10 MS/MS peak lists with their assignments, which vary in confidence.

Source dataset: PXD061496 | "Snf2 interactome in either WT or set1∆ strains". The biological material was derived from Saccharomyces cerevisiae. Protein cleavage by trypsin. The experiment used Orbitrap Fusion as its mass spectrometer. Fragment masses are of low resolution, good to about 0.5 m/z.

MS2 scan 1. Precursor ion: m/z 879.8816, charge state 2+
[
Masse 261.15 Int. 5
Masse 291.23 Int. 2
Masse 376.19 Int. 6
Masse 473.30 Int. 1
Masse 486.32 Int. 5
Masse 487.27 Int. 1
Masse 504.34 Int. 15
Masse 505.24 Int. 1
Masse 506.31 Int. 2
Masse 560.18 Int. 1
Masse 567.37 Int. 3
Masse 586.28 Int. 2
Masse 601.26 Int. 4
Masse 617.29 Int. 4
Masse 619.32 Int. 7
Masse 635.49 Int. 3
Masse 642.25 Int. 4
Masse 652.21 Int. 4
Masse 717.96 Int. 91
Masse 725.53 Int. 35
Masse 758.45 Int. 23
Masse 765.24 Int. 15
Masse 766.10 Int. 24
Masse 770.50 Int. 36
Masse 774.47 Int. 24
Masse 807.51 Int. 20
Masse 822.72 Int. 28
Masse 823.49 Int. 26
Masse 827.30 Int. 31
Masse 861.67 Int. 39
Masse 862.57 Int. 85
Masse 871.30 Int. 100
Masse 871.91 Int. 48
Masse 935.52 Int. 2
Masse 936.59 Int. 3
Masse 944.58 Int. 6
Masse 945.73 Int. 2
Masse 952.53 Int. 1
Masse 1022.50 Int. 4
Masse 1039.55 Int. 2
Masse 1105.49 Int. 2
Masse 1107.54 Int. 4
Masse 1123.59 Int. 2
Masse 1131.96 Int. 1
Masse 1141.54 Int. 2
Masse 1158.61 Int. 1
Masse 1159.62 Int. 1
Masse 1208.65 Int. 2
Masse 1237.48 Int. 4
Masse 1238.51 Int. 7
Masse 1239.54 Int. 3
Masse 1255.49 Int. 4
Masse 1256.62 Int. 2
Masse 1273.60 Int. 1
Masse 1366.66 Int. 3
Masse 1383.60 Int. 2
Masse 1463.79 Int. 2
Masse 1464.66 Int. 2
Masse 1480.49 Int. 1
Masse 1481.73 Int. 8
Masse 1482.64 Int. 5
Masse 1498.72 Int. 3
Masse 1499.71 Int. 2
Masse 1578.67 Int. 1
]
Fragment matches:
  261.15 y2
  376.19 y3
  504.34 y4
  619.32 y5
  807.51 y7
  944.58 y8
  1107.54 y9
  1208.65 y10
  758.45 y13^2
  652.21 b6
  1255.49 b11
  1383.60 b12
  486.32 y4-H2O
  601.26 y5-H2O
  935.52 b8-NH3
  1022.50 b9-NH3
  1237.48 b11-H2O
  1238.51 b11-NH3
  1366.66 b12-NH3
  1481.73 b13-NH3
  871.30 parent-H2O^2
  505.24 y4 isotope
  945.73 y8 isotope
  1239.54 b11-NH3 isotope
  1256.62 b11 isotope
  1482.64 b13-NH3 isotope
Peptide matches:
  QDGSYTYHSTN[+0.9840]KDNK | 0.99

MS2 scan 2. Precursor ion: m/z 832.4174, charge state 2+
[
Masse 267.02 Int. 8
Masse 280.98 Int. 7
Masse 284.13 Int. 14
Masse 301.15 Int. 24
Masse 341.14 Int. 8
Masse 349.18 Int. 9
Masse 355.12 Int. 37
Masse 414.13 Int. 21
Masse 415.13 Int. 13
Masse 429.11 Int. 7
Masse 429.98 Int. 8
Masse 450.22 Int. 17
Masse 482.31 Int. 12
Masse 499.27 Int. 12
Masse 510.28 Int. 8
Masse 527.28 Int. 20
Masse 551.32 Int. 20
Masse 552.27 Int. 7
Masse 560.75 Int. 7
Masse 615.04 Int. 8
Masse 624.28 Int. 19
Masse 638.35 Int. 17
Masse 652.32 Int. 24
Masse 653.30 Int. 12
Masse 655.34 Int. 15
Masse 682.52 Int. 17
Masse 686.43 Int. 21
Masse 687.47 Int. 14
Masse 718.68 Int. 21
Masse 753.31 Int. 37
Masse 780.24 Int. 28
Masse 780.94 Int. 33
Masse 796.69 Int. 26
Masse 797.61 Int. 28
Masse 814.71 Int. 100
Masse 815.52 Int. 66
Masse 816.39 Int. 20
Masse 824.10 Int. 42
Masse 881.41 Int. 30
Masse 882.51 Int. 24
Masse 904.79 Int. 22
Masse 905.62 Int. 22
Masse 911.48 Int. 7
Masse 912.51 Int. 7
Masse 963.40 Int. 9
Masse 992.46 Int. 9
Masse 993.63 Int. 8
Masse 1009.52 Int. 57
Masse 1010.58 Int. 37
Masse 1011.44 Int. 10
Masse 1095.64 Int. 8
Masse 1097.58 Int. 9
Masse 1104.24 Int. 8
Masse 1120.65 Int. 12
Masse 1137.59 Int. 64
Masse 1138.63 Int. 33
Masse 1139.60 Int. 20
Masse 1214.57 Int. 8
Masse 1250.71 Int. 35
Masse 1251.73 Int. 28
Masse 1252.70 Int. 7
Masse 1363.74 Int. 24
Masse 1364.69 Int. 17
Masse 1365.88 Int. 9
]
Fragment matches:
  349.18 y3
  450.22 y4
  551.32 y5
  652.32 y6
  753.31 y7
  881.41 y8
  1009.52 y9
  1137.59 y10
  1250.71 y11
  1363.74 y12
  682.52 y12^2
  301.15 b2
  414.13 b3
  527.28 b4
  655.34 b5
  911.48 b7
  1214.57 b10
  992.46 y9-NH3
  284.13 b2-NH3
  510.28 b4-NH3
  638.35 b5-NH3
  1095.64 b9-H2O
  499.27 a4
  552.27 y5 isotope
  653.30 y6 isotope
  1010.58 y9 isotope
  1138.63 y10 isotope
  1251.73 y11 isotope
  1364.69 y12 isotope
Peptide matches:
  WNLLQQQTTTTS[+27.9949]SK | 0.40
  WNLLQQQTTTTSS[+27.9949]K | 0.40
The fragments leave the site open.

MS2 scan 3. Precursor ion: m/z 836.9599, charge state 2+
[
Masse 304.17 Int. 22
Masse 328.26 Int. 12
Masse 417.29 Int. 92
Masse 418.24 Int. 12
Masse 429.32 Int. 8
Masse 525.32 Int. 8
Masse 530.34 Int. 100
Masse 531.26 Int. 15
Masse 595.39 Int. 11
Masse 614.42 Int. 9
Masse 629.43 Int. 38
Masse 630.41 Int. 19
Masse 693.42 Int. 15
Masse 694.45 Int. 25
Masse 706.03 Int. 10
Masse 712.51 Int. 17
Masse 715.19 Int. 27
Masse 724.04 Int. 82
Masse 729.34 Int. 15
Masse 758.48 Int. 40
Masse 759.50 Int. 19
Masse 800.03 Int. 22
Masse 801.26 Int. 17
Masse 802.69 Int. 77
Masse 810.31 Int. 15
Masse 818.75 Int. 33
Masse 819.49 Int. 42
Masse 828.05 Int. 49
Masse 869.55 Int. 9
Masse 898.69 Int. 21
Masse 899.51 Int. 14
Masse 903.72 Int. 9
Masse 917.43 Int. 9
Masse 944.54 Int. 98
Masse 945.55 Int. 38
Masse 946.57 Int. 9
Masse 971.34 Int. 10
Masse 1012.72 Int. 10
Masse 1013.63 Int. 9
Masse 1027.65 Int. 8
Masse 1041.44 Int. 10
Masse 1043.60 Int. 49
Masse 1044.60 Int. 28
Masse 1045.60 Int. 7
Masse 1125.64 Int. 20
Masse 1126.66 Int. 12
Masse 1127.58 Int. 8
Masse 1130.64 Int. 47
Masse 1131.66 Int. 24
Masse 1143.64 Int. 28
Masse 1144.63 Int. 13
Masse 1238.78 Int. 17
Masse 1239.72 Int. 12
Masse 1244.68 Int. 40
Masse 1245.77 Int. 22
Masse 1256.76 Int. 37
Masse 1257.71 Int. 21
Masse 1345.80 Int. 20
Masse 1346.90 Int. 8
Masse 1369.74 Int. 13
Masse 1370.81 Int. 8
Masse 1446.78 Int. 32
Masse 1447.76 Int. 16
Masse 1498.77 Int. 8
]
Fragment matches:
  304.17 y2
  417.29 y3
  530.34 y4
  629.43 y5
  758.48 y6
  944.54 y7
  1043.60 y8
  1130.64 y9
  1244.68 y10
  1345.80 y11
  1446.78 y12
  724.04 y12^2
  328.26 b3
  429.32 b4
  630.41 b6
  729.34 b7
  1044.60 b9
  1143.64 b10
  1256.76 b11
  1369.74 b12
  1498.77 b13
  525.32 b5-H2O
  712.51 b7-NH3
  1027.65 b9-NH3
  1125.64 b10-H2O
  1238.78 b11-H2O
  828.05 parent-H2O^2
  418.24 y3 isotope
  531.26 y4 isotope
  759.50 y6 isotope
  945.55 y7 isotope
  1045.60 b9 isotope
  1126.66 b10-H2O isotope
  1131.66 y9 isotope
  1144.63 b10 isotope
  1245.77 y10 isotope
  1257.71 b11 isotope
  1346.90 y11 isotope
  1370.81 b12 isotope
  1447.76 y12 isotope
Peptide matches:
  LITTNSVE[+57.0215]EVILER | 0.75

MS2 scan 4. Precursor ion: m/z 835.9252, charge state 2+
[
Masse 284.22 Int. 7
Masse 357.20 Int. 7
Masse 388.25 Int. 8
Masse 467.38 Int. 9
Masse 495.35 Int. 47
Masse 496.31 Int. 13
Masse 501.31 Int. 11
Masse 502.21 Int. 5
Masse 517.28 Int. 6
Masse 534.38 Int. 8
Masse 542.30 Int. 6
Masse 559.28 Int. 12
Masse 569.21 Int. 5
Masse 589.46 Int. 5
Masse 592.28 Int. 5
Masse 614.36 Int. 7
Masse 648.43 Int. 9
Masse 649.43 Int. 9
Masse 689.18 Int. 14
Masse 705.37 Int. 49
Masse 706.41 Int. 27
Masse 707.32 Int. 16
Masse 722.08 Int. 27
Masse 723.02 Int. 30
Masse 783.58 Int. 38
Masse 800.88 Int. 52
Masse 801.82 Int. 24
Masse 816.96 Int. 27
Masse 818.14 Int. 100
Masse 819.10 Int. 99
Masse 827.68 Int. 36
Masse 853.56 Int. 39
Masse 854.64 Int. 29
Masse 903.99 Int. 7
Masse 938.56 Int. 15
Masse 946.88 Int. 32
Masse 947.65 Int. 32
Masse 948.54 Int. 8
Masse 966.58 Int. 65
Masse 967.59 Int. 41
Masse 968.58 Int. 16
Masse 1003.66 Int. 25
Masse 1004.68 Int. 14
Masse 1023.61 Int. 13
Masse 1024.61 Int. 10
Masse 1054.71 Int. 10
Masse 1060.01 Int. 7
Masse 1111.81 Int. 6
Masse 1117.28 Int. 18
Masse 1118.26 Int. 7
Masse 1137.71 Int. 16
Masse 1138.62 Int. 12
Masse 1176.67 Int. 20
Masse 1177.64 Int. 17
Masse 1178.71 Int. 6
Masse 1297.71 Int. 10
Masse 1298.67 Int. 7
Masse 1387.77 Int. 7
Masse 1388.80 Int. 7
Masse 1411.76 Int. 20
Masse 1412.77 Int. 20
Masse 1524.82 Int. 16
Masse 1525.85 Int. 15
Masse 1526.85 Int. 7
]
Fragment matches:
  534.38 y4
  648.43 y5
  705.37 y6
  1176.67 y10
  1387.77 y12
  284.22 b2
  495.35 b4
  592.28 b5
  706.41 b6
  853.56 b7
  966.58 b8
  1023.61 b9
  1137.71 b10
  1297.71 b11
  1411.76 b12
  1524.82 b13
  357.20 y3-NH3
  517.28 y4-NH3
  467.38 a4
  938.56 a8
  496.31 b4 isotope
  707.32 b6 isotope
  967.59 b8 isotope
  1024.61 b9 isotope
  1138.62 b10 isotope
  1177.64 y10 isotope
  1298.67 b11 isotope
  1388.80 y12 isotope
  1412.77 b12 isotope
  1525.85 b13 isotope
Peptide matches:
  [+27.9949]-RVPNPNFLGNC[+57.0215]NIK | 0.70

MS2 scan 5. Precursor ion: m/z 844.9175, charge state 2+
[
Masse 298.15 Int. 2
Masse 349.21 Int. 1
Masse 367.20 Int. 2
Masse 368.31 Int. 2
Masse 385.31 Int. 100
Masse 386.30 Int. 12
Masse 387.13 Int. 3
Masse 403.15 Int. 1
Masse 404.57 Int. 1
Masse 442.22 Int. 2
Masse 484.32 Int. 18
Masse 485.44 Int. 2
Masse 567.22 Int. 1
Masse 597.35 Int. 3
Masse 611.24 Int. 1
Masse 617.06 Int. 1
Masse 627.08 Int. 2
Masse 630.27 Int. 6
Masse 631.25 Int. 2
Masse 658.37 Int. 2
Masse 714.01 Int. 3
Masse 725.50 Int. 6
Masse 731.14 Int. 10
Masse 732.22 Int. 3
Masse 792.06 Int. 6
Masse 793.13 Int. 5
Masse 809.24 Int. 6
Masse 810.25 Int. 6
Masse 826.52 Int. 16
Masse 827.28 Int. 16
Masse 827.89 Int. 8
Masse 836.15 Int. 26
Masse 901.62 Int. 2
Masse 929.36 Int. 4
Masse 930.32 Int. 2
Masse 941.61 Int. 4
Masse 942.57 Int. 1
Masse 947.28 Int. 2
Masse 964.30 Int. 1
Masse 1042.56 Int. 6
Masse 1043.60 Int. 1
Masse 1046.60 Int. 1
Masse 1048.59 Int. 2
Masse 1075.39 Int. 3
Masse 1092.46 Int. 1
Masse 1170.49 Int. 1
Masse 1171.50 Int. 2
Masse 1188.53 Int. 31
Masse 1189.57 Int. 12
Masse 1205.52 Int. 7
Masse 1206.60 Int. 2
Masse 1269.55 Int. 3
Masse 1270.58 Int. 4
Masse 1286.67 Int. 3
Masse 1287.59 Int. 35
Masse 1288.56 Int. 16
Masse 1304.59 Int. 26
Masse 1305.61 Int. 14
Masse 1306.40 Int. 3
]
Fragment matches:
  385.31 y3
  484.32 y4
  597.35 y5
  725.50 y6
  941.61 y8
  1042.56 y9
  1171.50 y10
  1092.46 b9
  1205.52 b10
  1304.59 b11
  630.27 b5-NH3
  731.14 b6-NH3
  1075.39 b9-NH3
  1188.53 b10-NH3
  1286.67 b11-H2O
  1287.59 b11-NH3
  836.15 parent-H2O^2
  386.30 y3 isotope
  485.44 y4 isotope
  631.25 b5-NH3 isotope
  732.22 b6-NH3 isotope
  942.57 y8 isotope
  1043.60 y9 isotope
  1189.57 b10-NH3 isotope
  1206.60 b10 isotope
  1288.56 b11-NH3 isotope
  1305.61 b11 isotope
Peptide matches:
  [+57.0215]-QAM[+15.9949]NETSEQLVPIR | 0.65

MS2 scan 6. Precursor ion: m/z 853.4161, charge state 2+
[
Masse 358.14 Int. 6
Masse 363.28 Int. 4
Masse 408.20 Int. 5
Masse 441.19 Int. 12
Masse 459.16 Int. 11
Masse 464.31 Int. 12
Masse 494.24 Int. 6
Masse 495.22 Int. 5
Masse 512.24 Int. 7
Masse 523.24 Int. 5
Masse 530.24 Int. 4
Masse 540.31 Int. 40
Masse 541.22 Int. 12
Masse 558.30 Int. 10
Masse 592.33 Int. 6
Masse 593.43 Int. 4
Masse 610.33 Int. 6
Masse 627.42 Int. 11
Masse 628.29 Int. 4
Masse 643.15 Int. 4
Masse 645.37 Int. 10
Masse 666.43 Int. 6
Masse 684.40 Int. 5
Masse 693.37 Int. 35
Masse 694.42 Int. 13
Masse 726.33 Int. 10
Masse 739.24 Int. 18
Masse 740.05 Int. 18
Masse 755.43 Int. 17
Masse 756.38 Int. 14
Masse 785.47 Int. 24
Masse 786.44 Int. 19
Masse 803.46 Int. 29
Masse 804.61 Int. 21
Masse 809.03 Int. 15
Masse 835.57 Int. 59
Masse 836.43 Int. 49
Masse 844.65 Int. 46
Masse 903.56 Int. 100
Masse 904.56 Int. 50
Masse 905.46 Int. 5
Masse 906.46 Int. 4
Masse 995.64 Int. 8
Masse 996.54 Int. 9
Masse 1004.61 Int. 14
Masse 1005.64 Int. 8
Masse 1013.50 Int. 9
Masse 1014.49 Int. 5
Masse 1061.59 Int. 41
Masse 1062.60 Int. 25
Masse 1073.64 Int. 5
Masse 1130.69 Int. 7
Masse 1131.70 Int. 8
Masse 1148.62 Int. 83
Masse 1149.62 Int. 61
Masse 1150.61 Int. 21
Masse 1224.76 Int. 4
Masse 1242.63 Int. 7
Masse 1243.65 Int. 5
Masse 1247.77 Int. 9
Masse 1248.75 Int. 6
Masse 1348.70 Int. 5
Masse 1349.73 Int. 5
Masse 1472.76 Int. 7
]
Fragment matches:
  363.28 y3
  464.31 y4
  592.33 y5
  693.37 y6
  903.56 y8
  1004.61 y9
  1061.59 y10
  1148.62 y11
  1247.77 y12
  1348.70 y13
  739.24 y14^2
  358.14 b3
  459.16 b4
  558.30 b5
  645.37 b6
  803.46 b8
  1013.50 b10
  1242.63 b12
  1472.76 b14
  1130.69 y11-H2O
  1131.70 y11-NH3
  441.19 b4-H2O
  540.31 b5-H2O
  627.42 b6-H2O
  684.40 b7-H2O
  785.47 b8-H2O
  995.64 b10-H2O
  996.54 b10-NH3
  1224.76 b12-H2O
  530.24 a5
  844.65 parent-H2O^2
  694.42 y6 isotope
  904.56 y8 isotope
  1005.64 y9 isotope
  1014.49 b10 isotope
  1062.60 y10 isotope
  1149.62 y11 isotope
  1243.65 b12 isotope
  1248.75 y12 isotope
  1349.73 y13 isotope
Peptide matches:
  NS[+27.9949]QTVSGTPITQTESK | 0.55
  [+27.9949]-NSQTVSGTPITQTESK | 0.30
The fragments leave the site open.

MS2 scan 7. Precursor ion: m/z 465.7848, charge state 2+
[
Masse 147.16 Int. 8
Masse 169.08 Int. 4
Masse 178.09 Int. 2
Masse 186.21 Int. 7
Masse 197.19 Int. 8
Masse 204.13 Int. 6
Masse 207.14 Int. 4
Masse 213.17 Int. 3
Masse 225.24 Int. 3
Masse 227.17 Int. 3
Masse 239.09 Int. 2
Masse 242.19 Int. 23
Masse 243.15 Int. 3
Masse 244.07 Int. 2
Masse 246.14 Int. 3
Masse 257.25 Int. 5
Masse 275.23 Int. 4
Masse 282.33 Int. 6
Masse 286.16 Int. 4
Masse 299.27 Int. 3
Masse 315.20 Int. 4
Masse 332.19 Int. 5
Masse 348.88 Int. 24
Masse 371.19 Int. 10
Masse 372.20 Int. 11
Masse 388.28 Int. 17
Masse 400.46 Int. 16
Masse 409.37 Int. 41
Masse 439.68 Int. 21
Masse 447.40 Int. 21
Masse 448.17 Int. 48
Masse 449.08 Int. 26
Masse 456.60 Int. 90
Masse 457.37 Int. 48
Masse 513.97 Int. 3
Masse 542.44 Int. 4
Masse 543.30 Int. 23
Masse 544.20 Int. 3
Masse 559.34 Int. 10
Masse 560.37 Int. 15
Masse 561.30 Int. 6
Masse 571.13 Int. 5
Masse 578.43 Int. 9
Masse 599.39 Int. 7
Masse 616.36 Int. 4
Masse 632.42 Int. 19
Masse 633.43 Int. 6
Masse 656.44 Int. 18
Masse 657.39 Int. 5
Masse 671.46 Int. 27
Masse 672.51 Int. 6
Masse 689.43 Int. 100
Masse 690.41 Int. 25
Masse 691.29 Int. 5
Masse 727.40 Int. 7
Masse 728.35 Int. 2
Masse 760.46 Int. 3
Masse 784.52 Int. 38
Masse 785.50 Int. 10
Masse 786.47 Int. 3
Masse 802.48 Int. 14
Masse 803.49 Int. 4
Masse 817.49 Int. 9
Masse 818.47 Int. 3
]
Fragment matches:
  147.16 y1
  275.23 y2
  388.28 y3
  560.37 y4
  689.43 y5
  817.49 y6
  409.37 y6^2
  242.19 b2
  371.19 b3
  543.30 b4
  656.44 b5
  784.52 b6
  257.25 y2-H2O
  542.44 y4-H2O
  671.46 y5-H2O
  400.46 y6-H2O^2
  225.24 b2-NH3
  456.60 parent-H2O^2
  544.20 b4 isotope
  561.30 y4 isotope
  657.39 b5 isotope
  672.51 y5-H2O isotope
  690.41 y5 isotope
  785.50 b6 isotope
  818.47 y6 isotope
Peptide matches:
  IKED[+57.0215]IKK | 0.75

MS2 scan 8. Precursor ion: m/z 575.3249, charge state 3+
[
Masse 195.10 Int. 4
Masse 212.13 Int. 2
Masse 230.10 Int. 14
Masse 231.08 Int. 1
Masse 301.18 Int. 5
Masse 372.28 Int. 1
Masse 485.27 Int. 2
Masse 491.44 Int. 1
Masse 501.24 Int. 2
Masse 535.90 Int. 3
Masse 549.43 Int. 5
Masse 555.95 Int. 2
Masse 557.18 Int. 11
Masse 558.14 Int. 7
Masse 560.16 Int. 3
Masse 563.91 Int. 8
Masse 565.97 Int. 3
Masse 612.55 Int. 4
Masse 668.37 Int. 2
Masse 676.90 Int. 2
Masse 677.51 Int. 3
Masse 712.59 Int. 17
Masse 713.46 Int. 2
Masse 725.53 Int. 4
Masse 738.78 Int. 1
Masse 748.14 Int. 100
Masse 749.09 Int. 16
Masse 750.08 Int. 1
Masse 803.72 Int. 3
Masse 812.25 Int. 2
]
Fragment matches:
  555.95 y9^2
  612.55 y10^2
  676.90 y11^2
  712.59 y12^2
  748.14 y13^2
  230.10 b2
  301.18 b3
  372.28 b4
  501.24 b5
  212.13 b2-H2O
Peptide matches:
  TQAAELQE[+57.0215]KPLTPLK | 0.50
  TQAAELQEK[+57.0215]PLTPLK | 0.15
The fragments leave the site open.

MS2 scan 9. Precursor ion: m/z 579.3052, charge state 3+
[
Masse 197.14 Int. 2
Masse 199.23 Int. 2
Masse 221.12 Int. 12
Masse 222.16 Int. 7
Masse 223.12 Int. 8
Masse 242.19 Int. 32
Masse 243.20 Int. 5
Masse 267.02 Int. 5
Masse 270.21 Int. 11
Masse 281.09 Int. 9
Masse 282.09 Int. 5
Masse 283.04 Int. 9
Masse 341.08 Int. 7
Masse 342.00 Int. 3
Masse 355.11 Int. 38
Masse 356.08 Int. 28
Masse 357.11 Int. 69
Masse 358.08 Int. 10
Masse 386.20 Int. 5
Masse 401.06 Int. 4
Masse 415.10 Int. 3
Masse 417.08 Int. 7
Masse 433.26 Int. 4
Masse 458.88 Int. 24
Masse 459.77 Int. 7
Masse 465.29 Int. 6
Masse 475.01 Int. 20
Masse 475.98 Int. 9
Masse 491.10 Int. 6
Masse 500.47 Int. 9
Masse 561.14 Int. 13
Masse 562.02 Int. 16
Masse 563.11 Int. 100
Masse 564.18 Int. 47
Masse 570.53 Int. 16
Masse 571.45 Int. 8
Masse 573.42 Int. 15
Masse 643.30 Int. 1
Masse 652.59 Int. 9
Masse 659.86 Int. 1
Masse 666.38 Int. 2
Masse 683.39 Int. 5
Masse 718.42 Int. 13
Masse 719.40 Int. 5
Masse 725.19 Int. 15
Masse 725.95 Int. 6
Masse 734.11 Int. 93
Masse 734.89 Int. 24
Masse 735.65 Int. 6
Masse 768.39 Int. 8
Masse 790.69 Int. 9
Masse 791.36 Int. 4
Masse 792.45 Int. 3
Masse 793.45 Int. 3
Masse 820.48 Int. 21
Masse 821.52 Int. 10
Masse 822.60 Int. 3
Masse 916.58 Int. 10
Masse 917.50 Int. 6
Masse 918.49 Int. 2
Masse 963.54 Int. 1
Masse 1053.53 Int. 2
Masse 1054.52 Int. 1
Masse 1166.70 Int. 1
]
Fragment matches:
  386.20 y3
  718.42 y6
  916.58 y8
  458.88 y8^2
  1053.53 y9
  1166.70 y10
  652.59 y11^2
  734.11 y12^2
  790.69 y13^2
  270.21 b2
  433.26 b3
  683.39 b5
  820.48 b6
  242.19 a2
  573.42 parent-H2O^3
  719.40 y6 isotope
  821.52 b6 isotope
Peptide matches:
  [+57.0215]-VIYHLHPTFANPNR | 0.85

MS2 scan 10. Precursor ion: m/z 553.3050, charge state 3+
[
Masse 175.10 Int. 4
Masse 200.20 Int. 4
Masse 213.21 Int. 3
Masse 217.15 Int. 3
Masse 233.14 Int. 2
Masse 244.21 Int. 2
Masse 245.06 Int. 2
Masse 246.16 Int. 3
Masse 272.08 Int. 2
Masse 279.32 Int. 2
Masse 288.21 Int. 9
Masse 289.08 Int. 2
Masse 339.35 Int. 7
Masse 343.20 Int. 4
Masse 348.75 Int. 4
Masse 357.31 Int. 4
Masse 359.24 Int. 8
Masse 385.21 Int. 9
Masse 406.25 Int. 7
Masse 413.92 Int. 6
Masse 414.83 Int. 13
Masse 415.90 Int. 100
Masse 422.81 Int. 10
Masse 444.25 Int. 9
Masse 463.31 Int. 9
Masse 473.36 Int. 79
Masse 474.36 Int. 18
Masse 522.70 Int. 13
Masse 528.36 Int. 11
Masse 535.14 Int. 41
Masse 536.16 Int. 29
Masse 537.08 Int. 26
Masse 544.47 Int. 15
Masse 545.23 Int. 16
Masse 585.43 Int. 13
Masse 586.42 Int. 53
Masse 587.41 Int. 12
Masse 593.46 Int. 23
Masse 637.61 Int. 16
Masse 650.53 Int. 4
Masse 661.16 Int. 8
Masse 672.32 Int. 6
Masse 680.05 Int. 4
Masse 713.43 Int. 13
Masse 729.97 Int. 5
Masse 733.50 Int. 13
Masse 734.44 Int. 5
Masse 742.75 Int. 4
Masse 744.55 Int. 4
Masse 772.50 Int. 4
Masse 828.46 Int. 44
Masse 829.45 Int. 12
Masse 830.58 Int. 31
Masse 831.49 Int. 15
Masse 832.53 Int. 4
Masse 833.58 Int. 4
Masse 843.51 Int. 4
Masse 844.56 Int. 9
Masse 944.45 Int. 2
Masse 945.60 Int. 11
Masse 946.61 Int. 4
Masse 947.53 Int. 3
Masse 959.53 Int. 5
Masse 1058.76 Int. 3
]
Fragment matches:
  246.16 y2
  473.36 y4
  359.24 y6^2
  830.58 y7
  415.90 y7^2
  945.60 y8
  680.05 y12^2
  713.43 b7
  357.31 b7^2
  828.46 b8
  414.83 b8^2
  593.46 b11^2
  585.43 y5-NH3
  474.36 y4 isotope
  829.45 b8 isotope
  831.49 y7 isotope
  946.61 y8 isotope
Peptide matches:
  VVTNALDN[+0.9840]IDEKVVK | 0.90